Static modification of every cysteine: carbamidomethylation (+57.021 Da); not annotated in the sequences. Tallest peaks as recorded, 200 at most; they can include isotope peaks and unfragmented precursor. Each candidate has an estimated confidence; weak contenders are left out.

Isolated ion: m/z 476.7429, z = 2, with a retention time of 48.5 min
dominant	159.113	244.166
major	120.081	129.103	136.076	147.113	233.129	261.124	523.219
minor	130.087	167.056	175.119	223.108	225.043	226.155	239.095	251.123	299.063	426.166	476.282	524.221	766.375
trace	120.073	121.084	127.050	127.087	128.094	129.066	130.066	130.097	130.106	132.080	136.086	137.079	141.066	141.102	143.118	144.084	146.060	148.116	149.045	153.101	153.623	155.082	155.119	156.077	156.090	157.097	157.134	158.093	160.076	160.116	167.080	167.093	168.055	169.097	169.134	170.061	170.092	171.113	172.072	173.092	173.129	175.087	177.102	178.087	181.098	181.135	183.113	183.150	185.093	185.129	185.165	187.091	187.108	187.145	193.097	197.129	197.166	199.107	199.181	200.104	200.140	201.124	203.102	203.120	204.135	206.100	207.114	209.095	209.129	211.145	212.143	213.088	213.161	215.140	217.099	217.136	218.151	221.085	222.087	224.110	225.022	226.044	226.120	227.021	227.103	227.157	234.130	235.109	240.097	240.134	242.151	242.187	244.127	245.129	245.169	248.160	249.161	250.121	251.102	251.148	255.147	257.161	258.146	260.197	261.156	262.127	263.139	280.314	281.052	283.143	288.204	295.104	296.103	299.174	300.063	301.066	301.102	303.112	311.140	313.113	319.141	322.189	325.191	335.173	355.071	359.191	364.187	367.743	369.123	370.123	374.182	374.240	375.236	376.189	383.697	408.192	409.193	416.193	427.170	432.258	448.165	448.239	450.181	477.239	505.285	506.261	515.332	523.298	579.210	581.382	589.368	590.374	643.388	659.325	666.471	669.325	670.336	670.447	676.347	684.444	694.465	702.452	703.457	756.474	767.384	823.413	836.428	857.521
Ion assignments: 147.113 is y1; 244.166 is y2; 359.191 is y3; 506.261 is y4; 669.325 is y5; 766.375 is y6; 383.697 is y6^2; 187.108 is b2; 129.103 is y1-18; 130.087 is y1-17; 226.155 is y2-18; 169.097 is b2-18; 159.113 is a2; 408.192 is internal PYF; 426.166 is internal YFD; 523.219 is internal PYFD; 120.081 is immonium F; 136.076 is immonium Y; 121.084 is immonium F iso1; 137.079 is immonium Y iso1; 148.116 is y1 iso1; 160.116 is a2 iso1; 227.157 is y2-18 iso1; 245.169 is y2 iso1; 409.193 is internal PYF iso1; 427.170 is internal YFD iso1; 524.221 is internal PYFD iso1; 767.384 is y6 iso1
Interpretation: SVPYFDPK, strong
Formula: C46H65N9O13; Precursor mass error: +1.1 ppm; Intensity explained: 44%; Cleavages seen: 6 of 7; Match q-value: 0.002; Order not fixed by the main ion series: S1-V2

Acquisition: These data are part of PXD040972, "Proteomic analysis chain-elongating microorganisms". Recorded for this sample: organism: Clostridium kluyveri-dominated enrichment culture; material: cell pellet; medium: mineral medium. Enzymatic digestion was performed using trypsin. Fragmentation by HCD; spectra measured on Q Exactive.